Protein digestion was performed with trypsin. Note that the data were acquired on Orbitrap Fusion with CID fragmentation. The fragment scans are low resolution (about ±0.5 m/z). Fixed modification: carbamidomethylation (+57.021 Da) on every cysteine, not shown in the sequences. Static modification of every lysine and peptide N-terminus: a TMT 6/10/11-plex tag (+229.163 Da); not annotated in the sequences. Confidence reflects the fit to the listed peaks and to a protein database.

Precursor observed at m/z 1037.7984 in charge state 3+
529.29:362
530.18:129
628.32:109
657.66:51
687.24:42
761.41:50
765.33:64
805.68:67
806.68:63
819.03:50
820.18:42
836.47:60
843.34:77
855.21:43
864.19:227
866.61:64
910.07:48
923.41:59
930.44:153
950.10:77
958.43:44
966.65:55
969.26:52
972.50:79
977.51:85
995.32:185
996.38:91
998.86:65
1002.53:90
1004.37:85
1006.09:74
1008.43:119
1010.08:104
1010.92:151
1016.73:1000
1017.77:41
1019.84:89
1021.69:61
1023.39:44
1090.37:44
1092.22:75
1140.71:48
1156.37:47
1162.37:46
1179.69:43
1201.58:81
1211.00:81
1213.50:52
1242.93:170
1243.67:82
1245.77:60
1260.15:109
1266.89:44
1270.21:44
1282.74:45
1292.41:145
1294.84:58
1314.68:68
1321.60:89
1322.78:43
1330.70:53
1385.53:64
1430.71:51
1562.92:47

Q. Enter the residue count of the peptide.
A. Number of residues: 25.

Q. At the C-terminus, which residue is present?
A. Arginine (R).

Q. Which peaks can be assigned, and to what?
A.
- 529.29: y4
- 530.18: y4+i
- 628.32: y5
- 687.24: b3
- 765.33: y6
- 836.47: y7
- 843.34: b5
- 864.19: y15(2+)
- 923.41: y8
- 930.44: b6
- 950.10: y17(2+)
- 1213.50: b8
- 1242.93: b20(2+)
- 1292.41: b21(2+)
- 1294.84: y23(2+)
- 1314.68: y11
- 1385.53: b10

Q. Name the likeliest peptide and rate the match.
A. M[Oxidation]M[Oxidation]YGVSPWGDSPIDFEDSAHVPCPR [0.99]